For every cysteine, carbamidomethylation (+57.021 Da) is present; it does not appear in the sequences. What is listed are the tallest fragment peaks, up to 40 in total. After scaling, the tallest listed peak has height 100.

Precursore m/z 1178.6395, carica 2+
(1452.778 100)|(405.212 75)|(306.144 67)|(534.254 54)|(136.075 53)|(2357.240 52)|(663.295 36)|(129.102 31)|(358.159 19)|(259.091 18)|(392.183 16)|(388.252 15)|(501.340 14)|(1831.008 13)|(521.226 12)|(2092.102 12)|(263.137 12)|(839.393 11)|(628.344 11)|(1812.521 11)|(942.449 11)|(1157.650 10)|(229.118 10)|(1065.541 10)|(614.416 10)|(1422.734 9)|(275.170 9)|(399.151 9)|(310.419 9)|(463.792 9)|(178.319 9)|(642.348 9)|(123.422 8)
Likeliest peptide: (carb)-VYVEELKPTPEGDLEILLQK
P(correct): 90%
Other possibilities: none close
Elemental formula: C107H174N24O35; Error: +3.0 ppm; Share of listed intensity explained: 76%; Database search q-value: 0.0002; Protein: Beta-lactoglobulin (LGB, P02754); Location: 57-76; Taxon: Bos taurus; Observed mass: 2355.264 Da
Explained peaks:
129.102 y1-H2O
136.075 immonium Y
229.118 int VE
259.091 int EE
263.137 int YV
275.170 y2
306.144 b2
358.159 int VEE
388.252 y3
392.183 int YVE
399.151 int PEGD
405.212 b3
501.340 y4
521.226 int YVEE
534.254 b4
614.416 y5
663.295 b5
1157.650 y10
1452.778 y13

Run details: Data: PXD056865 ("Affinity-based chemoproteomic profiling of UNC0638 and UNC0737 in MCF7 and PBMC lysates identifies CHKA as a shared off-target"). Species of origin: Homo sapiens. Affinity-based chemoproteomics was used to find protein targets of the G9a/GLP inhibitor UNC0638 and its inactive control UNC0737. A biotinylated UNC0638 analogue on streptavidin beads enriched binders from MCF7 or PBMC lysates pre-incubated with DMSO, UNC0638 or UNC0737 as competitors. Recorded for this sample: strain: peripheral blood mononuclear cells; material: whole cell lysate; extract: affinity pull-down on immobilised UNC0965 (biotinylated UNC0638). Digestion was done with trypsin. What were the spectra measured on? Q Exactive. Peaks come from MaxQuant's processed lists, in which most multiply charged fragments are given as 1+.